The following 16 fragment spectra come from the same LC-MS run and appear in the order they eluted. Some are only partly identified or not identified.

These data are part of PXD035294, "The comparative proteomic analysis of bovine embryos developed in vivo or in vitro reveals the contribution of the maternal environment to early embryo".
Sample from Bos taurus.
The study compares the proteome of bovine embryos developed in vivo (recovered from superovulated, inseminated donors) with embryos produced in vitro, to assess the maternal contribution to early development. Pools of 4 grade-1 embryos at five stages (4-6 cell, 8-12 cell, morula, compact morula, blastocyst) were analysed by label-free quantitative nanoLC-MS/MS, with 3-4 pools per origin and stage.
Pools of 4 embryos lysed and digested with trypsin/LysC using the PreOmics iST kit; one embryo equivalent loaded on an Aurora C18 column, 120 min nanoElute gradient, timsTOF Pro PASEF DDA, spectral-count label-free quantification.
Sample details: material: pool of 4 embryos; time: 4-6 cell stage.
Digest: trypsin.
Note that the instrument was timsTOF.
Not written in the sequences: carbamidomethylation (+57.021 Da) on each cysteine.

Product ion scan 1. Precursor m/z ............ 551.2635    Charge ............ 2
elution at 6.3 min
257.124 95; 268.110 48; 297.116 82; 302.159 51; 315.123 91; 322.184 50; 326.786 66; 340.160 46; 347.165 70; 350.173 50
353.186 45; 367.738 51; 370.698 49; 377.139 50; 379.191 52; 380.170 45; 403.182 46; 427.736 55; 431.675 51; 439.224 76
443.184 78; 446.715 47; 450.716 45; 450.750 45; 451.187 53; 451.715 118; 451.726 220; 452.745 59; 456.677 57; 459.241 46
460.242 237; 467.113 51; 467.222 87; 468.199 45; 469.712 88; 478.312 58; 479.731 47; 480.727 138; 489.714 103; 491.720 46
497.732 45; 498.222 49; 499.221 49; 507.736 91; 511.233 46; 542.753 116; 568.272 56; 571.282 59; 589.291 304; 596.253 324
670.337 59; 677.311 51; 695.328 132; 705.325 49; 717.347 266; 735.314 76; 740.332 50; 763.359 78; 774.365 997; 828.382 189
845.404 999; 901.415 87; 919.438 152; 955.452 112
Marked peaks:
347.165,y3 +DGR
589.291,y5 +EL
717.347,y6 +Q
774.365,y7 +G
845.404,y8 +A
257.124,b3 +AGQ
571.282,y5-H2O
350.173,y6-H2O++
828.382,y8-NH3
955.452,y9-H2O
542.753,parent-NH3++
Peptide call: AGQAGQELDGR, probability 0.99
PTMs: none | Formula: C43H72N16O18 | Theoretical neutral mass: 1100.5210 Da | Error: -7.8 ppm | Bond coverage: 5 of 10

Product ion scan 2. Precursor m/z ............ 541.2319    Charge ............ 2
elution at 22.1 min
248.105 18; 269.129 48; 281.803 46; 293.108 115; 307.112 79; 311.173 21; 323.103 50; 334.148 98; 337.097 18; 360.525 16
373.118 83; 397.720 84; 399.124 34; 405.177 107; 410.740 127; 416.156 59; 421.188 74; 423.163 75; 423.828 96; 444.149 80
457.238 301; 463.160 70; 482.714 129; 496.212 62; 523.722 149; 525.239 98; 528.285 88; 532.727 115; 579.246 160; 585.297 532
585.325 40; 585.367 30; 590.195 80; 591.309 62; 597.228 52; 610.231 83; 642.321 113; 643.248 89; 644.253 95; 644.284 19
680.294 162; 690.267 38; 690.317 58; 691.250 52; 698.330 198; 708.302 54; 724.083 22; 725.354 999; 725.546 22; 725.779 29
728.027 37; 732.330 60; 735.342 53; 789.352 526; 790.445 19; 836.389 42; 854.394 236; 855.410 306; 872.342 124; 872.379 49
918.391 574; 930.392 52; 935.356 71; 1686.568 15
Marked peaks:
457.238,y3 +FYK
585.297,y5 +GA
732.330,y6 +M(ox)
789.352,y7 +G
918.391,y8 +E
293.108,b2 +YE
935.356,b8
725.354,y7-CH4SO
854.394,y8-CH4SO
423.163,int(M(ox)GAF)
Peptide call: YEGM(ox)GAFYK, probability 0.99
PTMs: oxidation on M4 | Formula: C50H68N10O15S | Theoretical neutral mass: 1080.4586 Da | Error: -8.7 ppm | Bond coverage: 6 of 8

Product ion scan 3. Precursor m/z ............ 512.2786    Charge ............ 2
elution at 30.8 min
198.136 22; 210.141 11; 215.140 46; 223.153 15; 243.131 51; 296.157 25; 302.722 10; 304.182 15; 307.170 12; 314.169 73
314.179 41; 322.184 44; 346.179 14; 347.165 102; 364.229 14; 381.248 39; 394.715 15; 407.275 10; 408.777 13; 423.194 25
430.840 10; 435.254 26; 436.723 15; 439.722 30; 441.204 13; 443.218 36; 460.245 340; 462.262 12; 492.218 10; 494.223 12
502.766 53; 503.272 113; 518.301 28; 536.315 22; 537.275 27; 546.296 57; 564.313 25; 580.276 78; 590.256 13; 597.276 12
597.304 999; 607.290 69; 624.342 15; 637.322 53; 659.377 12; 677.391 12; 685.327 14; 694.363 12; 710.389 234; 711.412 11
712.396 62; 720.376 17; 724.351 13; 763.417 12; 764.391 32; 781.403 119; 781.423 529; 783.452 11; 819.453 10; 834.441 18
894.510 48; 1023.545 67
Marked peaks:
347.165,y3 +GDR
460.245,y4 +I
597.304,y5 +H
710.389,y6 +I
781.423,y7 +A
894.510,y8 +I
243.131,b2 +EI
314.169,b3 +A
564.313,b5 +IH
677.391,b6 +I
443.218,y4-NH3
580.276,y5-NH3
763.417,y7-H2O
764.391,y7-NH3
296.157,b3-H2O
546.296,b5-H2O
659.377,b6-H2O
215.140,a2
536.315,a5
503.272,parent-H2O++
1023.545,parent
322.184,int(AIH)
364.229,int(IHI)
423.194,int(HIGD)
Peptide call: EIAIHIGDR, probability 0.99
PTMs: none | Formula: C44H74N14O14 | Theoretical neutral mass: 1022.5509 Da | Error: -8.0 ppm | Bond coverage: 6 of 8

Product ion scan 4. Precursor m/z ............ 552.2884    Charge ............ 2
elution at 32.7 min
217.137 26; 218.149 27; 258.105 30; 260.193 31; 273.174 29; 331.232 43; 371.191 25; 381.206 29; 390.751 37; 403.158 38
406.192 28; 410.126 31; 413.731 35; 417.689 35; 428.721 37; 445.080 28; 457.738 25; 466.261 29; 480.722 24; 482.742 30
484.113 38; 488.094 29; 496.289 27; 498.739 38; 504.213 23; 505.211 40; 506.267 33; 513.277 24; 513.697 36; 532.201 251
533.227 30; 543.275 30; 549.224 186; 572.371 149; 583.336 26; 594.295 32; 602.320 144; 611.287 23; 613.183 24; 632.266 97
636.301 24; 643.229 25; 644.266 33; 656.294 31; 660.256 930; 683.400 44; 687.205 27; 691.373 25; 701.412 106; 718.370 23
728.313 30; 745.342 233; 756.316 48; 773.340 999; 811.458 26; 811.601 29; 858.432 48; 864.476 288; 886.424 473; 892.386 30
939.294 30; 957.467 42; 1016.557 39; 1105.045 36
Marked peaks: nothing assigned
Peptide call: unidentified

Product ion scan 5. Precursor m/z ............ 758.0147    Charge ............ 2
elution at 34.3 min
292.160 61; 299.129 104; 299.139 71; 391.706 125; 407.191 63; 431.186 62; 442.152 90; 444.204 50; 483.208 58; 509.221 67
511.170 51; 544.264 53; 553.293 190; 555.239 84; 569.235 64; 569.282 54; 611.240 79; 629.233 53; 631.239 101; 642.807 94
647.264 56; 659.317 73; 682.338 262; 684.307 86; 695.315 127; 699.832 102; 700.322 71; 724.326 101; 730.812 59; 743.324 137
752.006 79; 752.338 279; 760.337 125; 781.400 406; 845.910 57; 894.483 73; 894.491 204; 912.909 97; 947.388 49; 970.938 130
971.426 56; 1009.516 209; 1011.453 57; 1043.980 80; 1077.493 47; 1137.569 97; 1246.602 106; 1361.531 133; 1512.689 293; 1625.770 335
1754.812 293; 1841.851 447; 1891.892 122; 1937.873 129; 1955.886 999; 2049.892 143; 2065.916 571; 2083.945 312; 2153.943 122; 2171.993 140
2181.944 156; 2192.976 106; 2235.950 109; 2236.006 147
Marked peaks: nothing assigned
Peptide call: none found

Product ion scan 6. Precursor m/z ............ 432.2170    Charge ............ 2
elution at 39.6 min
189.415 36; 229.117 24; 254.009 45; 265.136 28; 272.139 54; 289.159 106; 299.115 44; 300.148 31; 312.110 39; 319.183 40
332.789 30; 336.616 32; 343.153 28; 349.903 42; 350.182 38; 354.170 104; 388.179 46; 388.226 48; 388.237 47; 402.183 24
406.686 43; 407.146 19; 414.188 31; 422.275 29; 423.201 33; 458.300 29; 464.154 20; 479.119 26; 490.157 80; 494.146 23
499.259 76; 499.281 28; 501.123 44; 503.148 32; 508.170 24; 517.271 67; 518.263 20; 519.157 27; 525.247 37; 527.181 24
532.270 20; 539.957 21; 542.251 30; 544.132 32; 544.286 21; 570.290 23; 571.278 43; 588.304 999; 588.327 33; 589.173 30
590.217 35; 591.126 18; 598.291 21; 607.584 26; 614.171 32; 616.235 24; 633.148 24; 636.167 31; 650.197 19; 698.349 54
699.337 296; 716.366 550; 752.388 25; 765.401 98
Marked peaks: nothing assigned
Peptide call: no confident match

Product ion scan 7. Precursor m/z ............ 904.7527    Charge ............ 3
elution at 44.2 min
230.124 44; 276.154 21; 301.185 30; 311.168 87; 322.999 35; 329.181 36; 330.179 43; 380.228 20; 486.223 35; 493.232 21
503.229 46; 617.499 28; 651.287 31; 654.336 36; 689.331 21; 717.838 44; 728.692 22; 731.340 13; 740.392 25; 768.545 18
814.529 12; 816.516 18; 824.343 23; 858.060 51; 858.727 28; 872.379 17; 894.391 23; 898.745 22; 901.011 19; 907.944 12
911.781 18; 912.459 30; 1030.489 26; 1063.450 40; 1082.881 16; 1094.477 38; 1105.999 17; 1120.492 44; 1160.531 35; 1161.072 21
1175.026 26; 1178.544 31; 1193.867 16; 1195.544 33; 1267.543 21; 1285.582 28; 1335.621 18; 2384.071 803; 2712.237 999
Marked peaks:
276.154,y2 +EK
824.343,y7
1267.543,y11
1094.477,y18++
2384.071,y20 +PV
1285.582,y22++ +SV
329.181,b4
654.336,b7 +PVE
311.168,b4-H2O
1178.544,b11-NH3
301.185,a4
898.745,parent-H2O+++
2712.237,parent
Peptide call: AASVPVEFQEHHLSEVQNM(ox)ASEEK, probability 0.90
PTMs: oxidation on M19 | Formula: C115H178N32O42S | Theoretical neutral mass: 2711.2497 Da | Error: -5.0 ppm | Bond coverage: 7 of 23

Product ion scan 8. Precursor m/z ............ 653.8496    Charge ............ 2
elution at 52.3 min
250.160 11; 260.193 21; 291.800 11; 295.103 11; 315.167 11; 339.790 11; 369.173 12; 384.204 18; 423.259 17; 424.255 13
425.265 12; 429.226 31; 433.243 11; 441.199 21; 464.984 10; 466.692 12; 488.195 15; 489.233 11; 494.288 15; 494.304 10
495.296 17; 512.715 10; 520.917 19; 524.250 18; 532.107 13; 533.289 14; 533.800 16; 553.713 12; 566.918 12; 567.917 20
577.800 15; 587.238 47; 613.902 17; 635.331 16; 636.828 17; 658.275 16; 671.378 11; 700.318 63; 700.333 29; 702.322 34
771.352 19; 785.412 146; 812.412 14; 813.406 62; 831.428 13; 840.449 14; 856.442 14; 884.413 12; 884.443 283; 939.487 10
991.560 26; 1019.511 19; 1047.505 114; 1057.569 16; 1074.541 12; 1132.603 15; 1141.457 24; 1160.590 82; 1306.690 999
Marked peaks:
260.193,y2 +LK
423.259,y3 +Y
587.238,b5
813.406,b7 +LI
884.443,b8 +A
1047.505,b9 +Y
524.250,b9++
1160.590,b10 +L
785.412,a7
856.442,a8
1019.511,a9
1306.690,parent
Peptide call: GEREDLIAYLK, probability 0.99
PTMs: none | Formula: C58H95N15O19 | Theoretical neutral mass: 1305.6929 Da | Error: -6.3 ppm | Bond coverage: 5 of 10

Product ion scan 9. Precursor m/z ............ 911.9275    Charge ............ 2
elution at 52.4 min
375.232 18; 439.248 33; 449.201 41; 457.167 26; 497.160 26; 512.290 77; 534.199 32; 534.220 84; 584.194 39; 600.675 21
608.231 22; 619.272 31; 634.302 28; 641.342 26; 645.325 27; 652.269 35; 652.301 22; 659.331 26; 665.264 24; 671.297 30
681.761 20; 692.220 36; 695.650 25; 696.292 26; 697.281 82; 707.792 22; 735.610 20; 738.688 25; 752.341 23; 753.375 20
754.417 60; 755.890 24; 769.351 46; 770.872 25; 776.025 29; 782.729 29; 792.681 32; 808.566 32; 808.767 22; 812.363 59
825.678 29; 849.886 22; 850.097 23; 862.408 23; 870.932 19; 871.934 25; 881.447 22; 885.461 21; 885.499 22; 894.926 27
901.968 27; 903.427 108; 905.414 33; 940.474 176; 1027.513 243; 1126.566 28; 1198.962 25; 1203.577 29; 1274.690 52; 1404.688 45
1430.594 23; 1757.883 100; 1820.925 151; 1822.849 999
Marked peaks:
375.232,y3 +VTR
512.290,y4 +H
641.342,y5 +E
754.417,y6 +L
940.474,y8 +GE
1027.513,y9 +S
1126.566,y10 +V
645.325,y11++ +Y
1404.688,y12 +D
534.220,b5
697.281,b6 +Y
903.427,parent-NH3++
1822.849,parent
449.201,int(ADYV)
Peptide call: ISM(ox)ADYVSGELEHVTR, probability 0.99
PTMs: oxidation on M3 | Formula: C77H123N21O28S | Theoretical neutral mass: 1821.8567 Da | Error: -8.9 ppm | Bond coverage: 9 of 15

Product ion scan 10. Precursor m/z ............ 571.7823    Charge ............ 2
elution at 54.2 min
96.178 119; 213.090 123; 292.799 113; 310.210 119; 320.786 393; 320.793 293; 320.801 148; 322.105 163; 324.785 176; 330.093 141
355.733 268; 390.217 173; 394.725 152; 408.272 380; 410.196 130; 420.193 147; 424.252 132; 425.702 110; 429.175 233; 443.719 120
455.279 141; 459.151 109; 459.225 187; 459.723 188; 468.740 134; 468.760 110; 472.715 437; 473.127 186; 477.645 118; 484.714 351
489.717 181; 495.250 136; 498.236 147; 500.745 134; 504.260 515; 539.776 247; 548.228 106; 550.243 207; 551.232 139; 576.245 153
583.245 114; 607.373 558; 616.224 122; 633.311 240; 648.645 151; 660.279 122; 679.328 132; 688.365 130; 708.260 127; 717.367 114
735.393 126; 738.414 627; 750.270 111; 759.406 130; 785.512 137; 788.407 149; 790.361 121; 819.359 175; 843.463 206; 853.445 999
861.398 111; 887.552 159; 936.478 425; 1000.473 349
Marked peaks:
607.373,y5
738.414,y6 +M
853.445,y7 +D
1000.473,y8 +M(ox)
500.745,y8++
936.478,y8-CH4SO
468.740,y8-CH4SO++
819.359,b8-CH4SO
539.776,parent-CH4SO++
Peptide call: AAM(ox)DMTVFLK, probability 0.90
PTMs: oxidation on M3 | Formula: C50H83N11O15S2 | Theoretical neutral mass: 1141.5512 Da | Error: -1.0 ppm | Bond coverage: 4 of 9

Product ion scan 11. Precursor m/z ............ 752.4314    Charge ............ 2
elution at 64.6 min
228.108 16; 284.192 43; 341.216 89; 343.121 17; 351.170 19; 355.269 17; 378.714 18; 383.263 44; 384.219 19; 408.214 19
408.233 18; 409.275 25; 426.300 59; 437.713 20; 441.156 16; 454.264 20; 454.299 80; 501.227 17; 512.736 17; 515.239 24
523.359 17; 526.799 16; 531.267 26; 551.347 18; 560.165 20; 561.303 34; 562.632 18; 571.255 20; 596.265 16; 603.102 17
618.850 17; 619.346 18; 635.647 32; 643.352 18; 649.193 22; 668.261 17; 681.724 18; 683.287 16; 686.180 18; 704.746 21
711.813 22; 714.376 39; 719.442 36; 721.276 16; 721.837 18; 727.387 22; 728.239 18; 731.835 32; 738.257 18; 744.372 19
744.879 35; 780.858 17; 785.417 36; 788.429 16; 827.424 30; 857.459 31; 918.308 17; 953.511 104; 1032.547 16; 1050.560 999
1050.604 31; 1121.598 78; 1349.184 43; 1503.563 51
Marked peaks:
643.352,y7
714.376,y8 +A
785.417,y9 +A
953.511,y11 +PA
1050.560,y12 +P
1121.598,y13 +A
561.303,y13++
383.263,b4
454.299,b5 +A
551.347,b6 +P
719.442,b8 +PA
1032.547,y12-H2O
355.269,a4
523.359,a6
284.192,int(GLL)
Peptide call: VGLLAPPAAALGPSGGR, probability 0.90
PTMs: none | Formula: C67H114N20O19 | Theoretical neutral mass: 1502.8569 Da | Error: -5.8 ppm | Bond coverage: 6 of 16

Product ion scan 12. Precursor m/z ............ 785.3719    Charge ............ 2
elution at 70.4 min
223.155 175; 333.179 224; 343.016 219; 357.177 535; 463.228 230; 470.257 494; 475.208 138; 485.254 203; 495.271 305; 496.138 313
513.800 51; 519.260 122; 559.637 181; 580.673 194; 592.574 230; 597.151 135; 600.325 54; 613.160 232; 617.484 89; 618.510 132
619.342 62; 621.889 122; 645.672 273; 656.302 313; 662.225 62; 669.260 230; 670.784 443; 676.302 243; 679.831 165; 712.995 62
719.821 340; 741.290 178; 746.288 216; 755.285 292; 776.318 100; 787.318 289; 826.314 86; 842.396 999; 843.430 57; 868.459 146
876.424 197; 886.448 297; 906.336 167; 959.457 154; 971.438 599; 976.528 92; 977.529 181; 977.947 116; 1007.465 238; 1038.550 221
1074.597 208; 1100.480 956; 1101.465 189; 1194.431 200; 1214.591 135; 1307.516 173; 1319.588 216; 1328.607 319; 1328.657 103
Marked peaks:
842.396,y7
971.438,y8 +E
1100.480,y9 +E
357.177,b3 +LQD
470.257,b4 +L
719.821,y12-H2O++
Peptide call: LQDLEEAFENAYK, probability 0.90
PTMs: none | Formula: C70H104N16O25 | Theoretical neutral mass: 1568.7359 Da | Error: -4.2 ppm | Bond coverage: 4 of 12

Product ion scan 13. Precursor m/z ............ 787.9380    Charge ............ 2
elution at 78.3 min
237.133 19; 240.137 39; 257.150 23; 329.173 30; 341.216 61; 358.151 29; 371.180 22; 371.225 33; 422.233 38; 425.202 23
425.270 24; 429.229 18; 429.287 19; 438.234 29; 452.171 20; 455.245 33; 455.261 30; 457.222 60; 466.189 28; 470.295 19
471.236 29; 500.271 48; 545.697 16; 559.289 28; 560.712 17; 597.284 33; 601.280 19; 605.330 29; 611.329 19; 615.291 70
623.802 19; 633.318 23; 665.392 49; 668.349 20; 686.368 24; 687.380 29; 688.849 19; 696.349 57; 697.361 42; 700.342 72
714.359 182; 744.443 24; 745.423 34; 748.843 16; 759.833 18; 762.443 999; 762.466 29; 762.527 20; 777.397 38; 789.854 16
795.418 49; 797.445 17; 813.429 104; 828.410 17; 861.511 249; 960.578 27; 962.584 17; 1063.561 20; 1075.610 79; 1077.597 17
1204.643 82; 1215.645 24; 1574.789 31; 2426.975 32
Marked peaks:
341.216,y3 +PPK
455.261,y4 +N
665.392,y6 +PI
762.443,y7 +P
861.511,y8 +V
960.578,y9 +V
1075.610,y10 +D
1204.643,y11 +E
371.225,b4
500.271,b5 +E
615.291,b6 +D
714.359,b7 +V
813.429,b8 +V
438.234,y4-NH3
745.423,y7-NH3
597.284,b6-H2O
696.349,b7-H2O
795.418,b8-H2O
686.368,a7
422.233,int(PPIN)
457.222,int(LEDV)
Peptide call: GSLLEDVVPPINPPK, probability 0.99
PTMs: none | Formula: C72H119N17O22 | Theoretical neutral mass: 1573.8716 Da | Error: -6.4 ppm | Bond coverage: 8 of 14

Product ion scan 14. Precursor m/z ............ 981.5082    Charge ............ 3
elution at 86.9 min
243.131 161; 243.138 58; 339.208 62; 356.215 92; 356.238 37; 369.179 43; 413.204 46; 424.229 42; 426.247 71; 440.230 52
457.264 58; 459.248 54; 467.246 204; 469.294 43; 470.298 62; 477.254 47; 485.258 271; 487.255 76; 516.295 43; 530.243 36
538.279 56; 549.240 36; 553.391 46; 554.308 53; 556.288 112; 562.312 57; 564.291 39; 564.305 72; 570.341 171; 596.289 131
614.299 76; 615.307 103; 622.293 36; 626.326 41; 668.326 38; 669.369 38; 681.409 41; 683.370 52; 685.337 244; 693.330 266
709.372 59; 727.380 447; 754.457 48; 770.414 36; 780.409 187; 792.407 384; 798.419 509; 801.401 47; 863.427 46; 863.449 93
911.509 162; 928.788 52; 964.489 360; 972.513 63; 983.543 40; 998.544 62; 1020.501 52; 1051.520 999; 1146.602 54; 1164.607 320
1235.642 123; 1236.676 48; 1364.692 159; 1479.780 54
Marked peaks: nothing assigned
Peptide call: unassigned
A peptide near this m/z would explain some peaks: ELLELEALSTAVESTGTAK, charge 2, m/z 981.51; its peaks: b3 356.215, b4 485.258, y8 792.407, b7 798.419, y9 863.449, b8 911.509, y10 964.489, b9 998.544, y11 1051.520, y12 1164.607, y13 1235.642, y14 1364.692

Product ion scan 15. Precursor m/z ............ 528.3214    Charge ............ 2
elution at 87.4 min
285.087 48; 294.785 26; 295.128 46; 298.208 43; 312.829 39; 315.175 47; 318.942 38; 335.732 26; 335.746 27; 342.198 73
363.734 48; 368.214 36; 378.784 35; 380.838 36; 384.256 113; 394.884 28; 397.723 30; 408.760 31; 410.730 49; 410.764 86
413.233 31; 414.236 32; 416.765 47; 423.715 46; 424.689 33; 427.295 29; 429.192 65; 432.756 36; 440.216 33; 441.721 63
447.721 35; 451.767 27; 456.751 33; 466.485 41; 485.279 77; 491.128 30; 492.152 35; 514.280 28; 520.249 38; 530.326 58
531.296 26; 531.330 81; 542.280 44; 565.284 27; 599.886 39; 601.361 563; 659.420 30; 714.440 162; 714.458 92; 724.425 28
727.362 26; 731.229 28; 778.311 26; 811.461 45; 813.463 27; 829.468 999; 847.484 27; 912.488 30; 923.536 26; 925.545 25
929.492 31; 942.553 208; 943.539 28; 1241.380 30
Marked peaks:
530.326,y4
601.361,y5 +A
714.440,y6 +L
829.468,y7 +D
942.553,y8 +L
342.198,b3 +LLD
384.256,y3-NH3
811.461,y7-H2O
413.233,int(LDLA)
429.192,int(DLAE)
Peptide call: LLDLAELLR, probability 0.90
PTMs: none | Formula: C48H86N12O14 | Theoretical neutral mass: 1054.6386 Da | Error: -9.8 ppm | Bond coverage: 5 of 8

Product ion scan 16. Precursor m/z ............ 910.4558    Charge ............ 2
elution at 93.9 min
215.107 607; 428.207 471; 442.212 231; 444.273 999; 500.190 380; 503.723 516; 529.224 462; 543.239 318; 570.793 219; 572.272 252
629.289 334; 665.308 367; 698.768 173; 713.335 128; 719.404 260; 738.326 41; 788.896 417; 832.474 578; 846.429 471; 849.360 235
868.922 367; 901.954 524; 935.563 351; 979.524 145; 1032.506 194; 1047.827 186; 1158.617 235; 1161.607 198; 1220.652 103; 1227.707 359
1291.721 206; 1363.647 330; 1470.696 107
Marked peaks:
444.273,y4
719.404,y6 +FQ
832.474,y7 +L
979.524,y8 +M(ox)
1220.652,y10 +LQ
1291.721,y11 +A
529.224,b5
713.335,b7 +AL
1227.707,y11-CH4SO
901.954,parent-NH3++
Peptide call: DVADQALQM(ox)LFQPLSK, probability 0.90
PTMs: oxidation on M9 | Formula: C80H130N20O26S | Theoretical neutral mass: 1818.9186 Da | Error: -11.8 ppm | Bond coverage: 7 of 15